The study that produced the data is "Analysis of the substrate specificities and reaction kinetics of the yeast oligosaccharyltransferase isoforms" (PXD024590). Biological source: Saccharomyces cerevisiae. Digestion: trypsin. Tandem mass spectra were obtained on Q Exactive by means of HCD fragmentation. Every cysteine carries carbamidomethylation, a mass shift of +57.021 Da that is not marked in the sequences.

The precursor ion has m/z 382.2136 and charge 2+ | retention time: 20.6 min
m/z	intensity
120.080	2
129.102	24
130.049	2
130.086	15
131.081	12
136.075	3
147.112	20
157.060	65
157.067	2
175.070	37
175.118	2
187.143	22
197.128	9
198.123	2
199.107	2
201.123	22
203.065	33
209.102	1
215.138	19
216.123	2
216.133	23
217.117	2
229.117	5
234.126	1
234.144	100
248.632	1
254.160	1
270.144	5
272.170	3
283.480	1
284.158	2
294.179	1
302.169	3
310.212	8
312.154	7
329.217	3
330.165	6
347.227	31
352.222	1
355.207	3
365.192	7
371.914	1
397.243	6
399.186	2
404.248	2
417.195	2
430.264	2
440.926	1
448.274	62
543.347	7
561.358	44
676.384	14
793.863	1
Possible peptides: {"SDITLSK": 0.99}
Precursor mass error: +0.4 ppm | Matched intensity: 79% | Bond coverage: 6 of 6 | Source protein: Uncharacterized membrane protein YDL180W (YDL180W, Q12301) | Position in protein: 209-215 | Measured neutral mass: 762.413 Da
Fragment assignments: 129.10 (y1-H2O), 130.09 (y1-NH3), 147.11 (y1), 175.07 (a2), 187.14 (internal IT-CO), 197.13 (internal IT-H2O), 201.12 (internal LS), 203.07 (b2), 215.14 (internal IT), 216.13 (y2-H2O), 217.12 (y2-NH3), 229.12 (internal DI), 234.14 (y2), 284.16 (internal TLS-H2O), 302.17 (internal TLS), 312.15 (internal DIT-H2O), 329.22 (y3-H2O), 330.17 (internal DIT), 347.23 (y3), 399.19 (b4-H2O), 417.20 (b4), 430.26 (y4-H2O), 448.27 (y4), 543.35 (y5-H2O), 561.36 (y5), 676.38 (y6)